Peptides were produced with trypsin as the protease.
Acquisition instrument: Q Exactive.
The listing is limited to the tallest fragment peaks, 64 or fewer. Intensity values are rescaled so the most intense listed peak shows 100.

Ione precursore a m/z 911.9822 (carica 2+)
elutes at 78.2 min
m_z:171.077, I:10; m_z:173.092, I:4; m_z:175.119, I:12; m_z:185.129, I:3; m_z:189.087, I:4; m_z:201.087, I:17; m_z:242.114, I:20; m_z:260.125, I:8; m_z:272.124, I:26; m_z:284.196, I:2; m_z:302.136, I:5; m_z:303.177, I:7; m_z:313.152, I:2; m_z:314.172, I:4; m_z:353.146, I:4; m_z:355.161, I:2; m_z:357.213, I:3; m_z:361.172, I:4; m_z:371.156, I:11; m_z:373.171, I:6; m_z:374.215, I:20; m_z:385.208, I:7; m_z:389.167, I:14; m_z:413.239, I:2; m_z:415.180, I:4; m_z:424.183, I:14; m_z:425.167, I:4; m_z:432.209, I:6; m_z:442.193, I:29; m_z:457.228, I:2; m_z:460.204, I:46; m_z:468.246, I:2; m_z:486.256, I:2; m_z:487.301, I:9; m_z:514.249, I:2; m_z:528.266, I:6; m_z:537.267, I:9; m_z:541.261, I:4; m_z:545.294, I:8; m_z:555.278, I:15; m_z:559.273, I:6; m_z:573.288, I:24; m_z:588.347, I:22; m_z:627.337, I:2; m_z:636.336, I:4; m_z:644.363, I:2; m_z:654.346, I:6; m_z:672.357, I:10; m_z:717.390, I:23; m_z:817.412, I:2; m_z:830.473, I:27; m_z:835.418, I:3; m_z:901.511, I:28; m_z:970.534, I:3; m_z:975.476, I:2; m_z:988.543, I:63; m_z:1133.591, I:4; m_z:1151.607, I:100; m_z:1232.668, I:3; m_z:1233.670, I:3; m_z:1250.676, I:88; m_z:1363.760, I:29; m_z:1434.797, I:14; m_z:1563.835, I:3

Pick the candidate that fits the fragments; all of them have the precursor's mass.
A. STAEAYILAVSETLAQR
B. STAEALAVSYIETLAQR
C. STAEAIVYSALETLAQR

Answer: C, STAEAIVYSALETLAQR. How many b and y ions does each candidate match? 13 for A, 16 for B and 21 for C.

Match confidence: 99%
Annotated peaks:
y10 1151.607
y11 1250.676
y9 988.543
b5 460.204
y12 1363.760
b5-H2O 442.193
y8 901.511
y7 830.473
int AEA 272.124
b6 573.288
y6 717.390
y5 588.347
b3-H2O 242.114
y3 374.215
int AE 201.087
b6-H2O 555.278
b4 389.167
y13 1434.797
y1 175.119
b4-H2O 371.156
b7 672.357
b2-H2O 171.077
y4 487.301
a6 545.294
b3 260.125
y2 303.177
int AEAI 385.208
b7-H2O 654.346
a5 432.209
int TAEA 373.171
int TAE 302.136
y10-H2O 1133.591
b2 189.087
int EAI 314.172
int TA 173.092
a4 361.172
y14 1563.835
y11-H2O 13C 1233.670
y11-H2O 1232.668
b8 835.418
y9-H2O 970.534
int AI 185.129
int AIV 284.196
b10-H2O 975.476
b8-H2O 817.412
int EAIV 413.239
a7 644.363